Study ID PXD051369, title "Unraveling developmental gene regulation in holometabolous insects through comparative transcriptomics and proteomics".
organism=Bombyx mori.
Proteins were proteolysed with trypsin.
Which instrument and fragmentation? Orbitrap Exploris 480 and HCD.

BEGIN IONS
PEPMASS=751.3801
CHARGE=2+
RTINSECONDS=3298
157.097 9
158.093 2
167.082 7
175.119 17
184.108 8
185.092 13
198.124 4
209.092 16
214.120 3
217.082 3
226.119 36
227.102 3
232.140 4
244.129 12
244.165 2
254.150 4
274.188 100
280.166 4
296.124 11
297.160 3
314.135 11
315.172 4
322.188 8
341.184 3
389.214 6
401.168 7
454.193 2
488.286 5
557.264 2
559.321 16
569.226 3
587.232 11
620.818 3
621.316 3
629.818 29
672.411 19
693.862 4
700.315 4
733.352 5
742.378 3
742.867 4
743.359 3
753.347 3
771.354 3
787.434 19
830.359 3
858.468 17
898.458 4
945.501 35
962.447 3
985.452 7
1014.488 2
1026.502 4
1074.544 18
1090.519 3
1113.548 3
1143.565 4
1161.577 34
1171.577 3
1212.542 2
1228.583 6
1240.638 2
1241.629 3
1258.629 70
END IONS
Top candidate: DKPSESADIAVDVR
Estimated confidence: very high, 99%
Elemental formula: C62H104N18O25
Calculated monoisotopic mass: 1500.7420 Da
Precursor error: +2.4 ppm
Share of listed intensity explained: 82%
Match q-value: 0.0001
Source protein: Endothelial-monocyte activating polypeptide II (692809, Q2F6A4)
Location: 127-140
Protein's organism: Bombyx mori
Residues the ladder does not order: none
Matched peaks:
int(PS-CO): 157.097
y1-NH3: 158.093
int(PS-H2O): 167.082
y1: 175.119
int(PS): 185.092
int(SE): 217.082
b2-H2O: 226.119
b2-NH3: 227.102
b2: 244.129
y2: 274.188
int(PSE-H2O): 296.124
int(PSE): 314.135
b3: 341.184
y3: 389.214
int(PSES): 401.168
y4: 488.286
b5: 557.264
y5: 559.321
int(PSESAD): 587.232
y12-H2O++: 620.818
y12-H2O++ iso1: 621.316
y12++: 629.818
y6: 672.411
y13++: 693.862
p-H2O++: 742.378
p-NH3++: 742.867
y7: 787.434
b8: 830.359
y8: 858.468
y9: 945.501
b10: 1014.488
y10: 1074.544
b11: 1113.548
y11-H2O: 1143.565
y11: 1161.577
b12: 1228.583
y12: 1258.629